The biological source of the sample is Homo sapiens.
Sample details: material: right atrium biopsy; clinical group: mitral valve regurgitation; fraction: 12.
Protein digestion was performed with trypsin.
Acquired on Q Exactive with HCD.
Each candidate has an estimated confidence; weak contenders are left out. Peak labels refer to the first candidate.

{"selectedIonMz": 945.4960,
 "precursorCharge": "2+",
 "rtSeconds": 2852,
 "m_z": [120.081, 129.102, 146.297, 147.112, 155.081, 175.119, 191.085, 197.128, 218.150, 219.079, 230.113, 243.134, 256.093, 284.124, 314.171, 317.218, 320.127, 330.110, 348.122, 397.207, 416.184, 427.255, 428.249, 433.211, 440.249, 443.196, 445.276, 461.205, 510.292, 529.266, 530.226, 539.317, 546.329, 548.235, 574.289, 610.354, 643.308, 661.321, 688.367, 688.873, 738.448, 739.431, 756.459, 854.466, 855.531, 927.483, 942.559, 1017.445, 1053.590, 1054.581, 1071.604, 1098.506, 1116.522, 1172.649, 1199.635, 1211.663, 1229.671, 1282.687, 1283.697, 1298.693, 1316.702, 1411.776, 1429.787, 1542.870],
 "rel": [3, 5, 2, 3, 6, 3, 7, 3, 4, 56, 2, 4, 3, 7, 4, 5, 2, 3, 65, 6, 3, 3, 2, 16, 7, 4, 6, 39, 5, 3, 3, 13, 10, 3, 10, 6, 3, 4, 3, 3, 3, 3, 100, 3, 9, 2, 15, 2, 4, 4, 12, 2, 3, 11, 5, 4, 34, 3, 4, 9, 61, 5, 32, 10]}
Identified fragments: 129.102 [y1-H2O], 147.112 [y1], 155.081 [b2-CH4SO], 191.085 [a2], 197.128 [internal VP], 218.150 [y2], 219.079 [b2], 230.113 [internal TQ], 243.134 [internal EI], 284.124 [b3-CH4SO], 314.171 [internal AEI], 317.218 [y3], 320.127 [a3], 330.110 [b3-H2O], 348.122 [b3], 397.207 [b4-CH4SO], 427.255 [internal AEIL], 428.249 [y4-NH3], 433.211 [a4], 440.249 [internal PLTQ], 443.196 [b4-H2O], 445.276 [y4], 461.205 [b4], 510.292 [b5-CH4SO], 539.317 [internal PLTQV], 574.289 [b5], 610.354 [internal PLTQVA], 643.308 [b6-H2O], 661.321 [b6], 738.448 [y7-H2O], 739.431 [y7-NH3], 756.459 [y7], 855.531 [y8], 942.559 [y9], 1017.445 [b10-H2O], 1053.590 [y10-H2O], 1054.581 [y10-NH3], 1071.604 [y10], 1116.522 [b11-H2O], 1172.649 [y11], 1211.663 [y12-H2O], 1229.671 [y12], 1298.693 [y13-H2O], 1316.702 [y13], 1411.776 [y14-H2O], 1429.787 [y14], 1542.870 [y15]
Shortlist:
- M(+15.99)AEILSGTESVPLTQVAK - 99%
Modified residues: oxidation on M1 | Molecular formula: C81H140N20O29S | Precursor error: -2.2 ppm | Share of listed intensity explained: 91% | Bond coverage: 14 of 17 | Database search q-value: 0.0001 | Species: Homo sapiens